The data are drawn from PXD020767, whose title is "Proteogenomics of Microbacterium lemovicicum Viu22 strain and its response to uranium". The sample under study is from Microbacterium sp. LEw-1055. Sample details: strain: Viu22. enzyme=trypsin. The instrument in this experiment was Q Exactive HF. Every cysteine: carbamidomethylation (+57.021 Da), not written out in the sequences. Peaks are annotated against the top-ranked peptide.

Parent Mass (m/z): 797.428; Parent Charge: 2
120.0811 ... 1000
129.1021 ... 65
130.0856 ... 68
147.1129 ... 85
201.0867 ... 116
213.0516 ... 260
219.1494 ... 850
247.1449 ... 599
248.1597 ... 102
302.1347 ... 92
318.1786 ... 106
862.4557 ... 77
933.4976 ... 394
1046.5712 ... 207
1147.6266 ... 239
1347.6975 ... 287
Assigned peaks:
  147.11 y1
  248.16 y2
  862.46 y7
  933.50 y8
  1046.57 y9
  1147.63 y10
  1347.70 y12
  247.14 b2
  318.18 b3
  129.10 y1-H2O
  130.09 y1-NH3
  219.15 a2
  201.09 AE internal
  302.13 AET internal
  120.08 F immonium
Match: FVAETLATLRDETK 0.99
Mods: none | Formula: C70H116N18O24 | Calculated mass: 1592.8410 Da | Matched intensity: 94% | Cleavages seen: 8 of 13 | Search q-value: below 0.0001